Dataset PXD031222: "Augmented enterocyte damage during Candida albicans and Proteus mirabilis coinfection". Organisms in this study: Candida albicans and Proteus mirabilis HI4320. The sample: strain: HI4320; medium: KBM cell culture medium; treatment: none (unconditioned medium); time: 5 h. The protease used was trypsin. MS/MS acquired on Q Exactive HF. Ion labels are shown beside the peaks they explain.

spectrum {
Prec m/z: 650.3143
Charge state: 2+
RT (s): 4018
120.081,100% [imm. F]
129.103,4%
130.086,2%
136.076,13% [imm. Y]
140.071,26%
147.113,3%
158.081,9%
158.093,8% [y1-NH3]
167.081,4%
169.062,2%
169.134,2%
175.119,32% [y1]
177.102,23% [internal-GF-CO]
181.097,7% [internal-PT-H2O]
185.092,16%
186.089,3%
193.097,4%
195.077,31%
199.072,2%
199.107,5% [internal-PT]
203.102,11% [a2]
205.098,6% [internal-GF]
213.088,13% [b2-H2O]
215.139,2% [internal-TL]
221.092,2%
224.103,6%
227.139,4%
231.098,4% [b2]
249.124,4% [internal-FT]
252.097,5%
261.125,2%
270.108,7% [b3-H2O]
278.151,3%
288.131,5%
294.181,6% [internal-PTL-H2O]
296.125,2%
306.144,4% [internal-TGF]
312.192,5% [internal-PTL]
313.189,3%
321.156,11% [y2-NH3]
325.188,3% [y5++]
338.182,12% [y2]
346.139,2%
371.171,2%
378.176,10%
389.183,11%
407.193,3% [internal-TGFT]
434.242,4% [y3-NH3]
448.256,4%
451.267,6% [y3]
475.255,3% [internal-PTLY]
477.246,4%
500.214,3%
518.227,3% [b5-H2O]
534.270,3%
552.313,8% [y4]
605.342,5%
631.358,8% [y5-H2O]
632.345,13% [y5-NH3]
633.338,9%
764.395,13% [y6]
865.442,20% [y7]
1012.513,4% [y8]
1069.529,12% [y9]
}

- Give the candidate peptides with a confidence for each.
  ETGFTDPTLYR (confidence 0.99)